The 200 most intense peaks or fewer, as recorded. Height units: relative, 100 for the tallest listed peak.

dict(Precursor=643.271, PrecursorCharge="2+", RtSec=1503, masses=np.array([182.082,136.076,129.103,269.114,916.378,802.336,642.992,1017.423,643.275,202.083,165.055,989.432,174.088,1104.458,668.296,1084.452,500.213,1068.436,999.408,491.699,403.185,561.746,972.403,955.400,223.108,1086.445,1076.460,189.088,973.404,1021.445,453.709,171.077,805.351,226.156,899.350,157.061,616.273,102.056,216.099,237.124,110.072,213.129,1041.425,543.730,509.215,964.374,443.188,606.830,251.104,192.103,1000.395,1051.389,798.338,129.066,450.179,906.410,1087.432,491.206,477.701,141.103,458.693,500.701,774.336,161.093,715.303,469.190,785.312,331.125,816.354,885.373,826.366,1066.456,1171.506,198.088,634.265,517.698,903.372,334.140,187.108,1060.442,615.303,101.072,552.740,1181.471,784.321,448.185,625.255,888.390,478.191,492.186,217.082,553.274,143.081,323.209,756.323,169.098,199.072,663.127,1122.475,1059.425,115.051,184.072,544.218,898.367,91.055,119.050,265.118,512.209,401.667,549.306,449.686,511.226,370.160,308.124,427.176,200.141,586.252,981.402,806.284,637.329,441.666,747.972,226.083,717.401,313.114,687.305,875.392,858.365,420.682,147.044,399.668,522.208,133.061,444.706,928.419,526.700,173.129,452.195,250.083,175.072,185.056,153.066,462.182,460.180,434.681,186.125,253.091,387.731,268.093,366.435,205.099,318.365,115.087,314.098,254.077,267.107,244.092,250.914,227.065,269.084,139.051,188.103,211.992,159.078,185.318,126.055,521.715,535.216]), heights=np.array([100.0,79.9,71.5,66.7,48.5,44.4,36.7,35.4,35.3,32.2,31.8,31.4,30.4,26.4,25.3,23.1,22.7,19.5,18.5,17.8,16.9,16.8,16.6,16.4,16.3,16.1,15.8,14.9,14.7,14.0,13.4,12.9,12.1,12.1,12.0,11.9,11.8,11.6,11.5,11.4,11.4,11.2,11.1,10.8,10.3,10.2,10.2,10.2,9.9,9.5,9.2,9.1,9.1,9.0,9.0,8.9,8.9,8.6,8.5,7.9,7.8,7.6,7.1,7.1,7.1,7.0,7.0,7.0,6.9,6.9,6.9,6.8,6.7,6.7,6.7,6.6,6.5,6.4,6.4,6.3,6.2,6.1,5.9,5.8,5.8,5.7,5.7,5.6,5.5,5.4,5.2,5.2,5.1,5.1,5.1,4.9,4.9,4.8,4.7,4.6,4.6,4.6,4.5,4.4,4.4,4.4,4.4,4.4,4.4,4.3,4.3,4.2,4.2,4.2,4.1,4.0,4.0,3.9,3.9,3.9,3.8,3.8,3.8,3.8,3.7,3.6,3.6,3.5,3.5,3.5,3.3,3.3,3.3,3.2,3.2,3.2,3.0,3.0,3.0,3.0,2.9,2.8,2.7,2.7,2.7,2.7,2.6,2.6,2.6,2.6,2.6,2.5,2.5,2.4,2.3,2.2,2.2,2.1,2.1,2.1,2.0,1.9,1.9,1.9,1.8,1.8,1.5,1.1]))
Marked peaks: 102.056 is imm(E); 136.076 is imm(Y); 161.093 is int. TS-CO; 171.077 is int. TS-H2O; 174.088 is a2; 182.082 is y1; 184.072 is b2-H2O; 185.056 is b2-NH3; 188.103 is int. NT-CO; 189.088 is int. TS; 198.088 is int. NT-H2O; 199.072 is int. SE-H2O; 202.083 is b2; 216.099 is int. NT; 217.082 is int. SE; 226.083 is int. EN-H2O; 244.092 is int. EN; 251.104 is y2-H2O; 269.114 is y2; 313.114 is b3-H2O; 314.098 is b3-NH3; 331.125 is b3; 370.160 is y3; 401.667 is b7^2; 449.686 is b8-H2O^2; 450.179 is b8-NH3^2; 458.693 is b8^2; 500.213 is b9-H2O^2; 500.701 is b9-NH3^2; 509.215 is b9^2; 543.730 is b10-H2O^2; 544.218 is b10-NH3^2; 552.740 is b10^2; 586.252 is y10^2; 616.273 is b5; 634.265 is precursor-H2O^2; 774.336 is a7; 784.321 is b7-H2O; 785.312 is b7-NH3; 802.336 is b7; 826.366 is y7; 898.367 is b8-H2O; 899.350 is b8-NH3; 916.378 is b8; 955.400 is y8; 989.432 is a9; 999.408 is b9-H2O; 1000.395 is b9-NH3; 1017.423 is b9; 1066.456 is y9-H2O; 1076.460 is a10; 1084.452 is y9; 1086.445 is b10-H2O; 1087.432 is b10-NH3; 1104.458 is b10; 1171.506 is y10
Assignment: NSEERGENTSY (0.99)
Molecular formula: C50H76N16O24; Monoisotopic mass: 1284.5218 Da; Share of listed intensity explained: 51%; From protein: Holliday junction recognition protein (HJURP, Q8NCD3); Protein positions: 720-730; Taxon: Homo sapiens; Measured neutral mass: 1284.527 Da; Order not fixed by the main ion series: G6-E7

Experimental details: The specimen is from Homo sapiens. Sample details: extract: MHC class I immunoprecipitated peptides. Digestion enzyme: none used. These spectra were measured on orbitrap.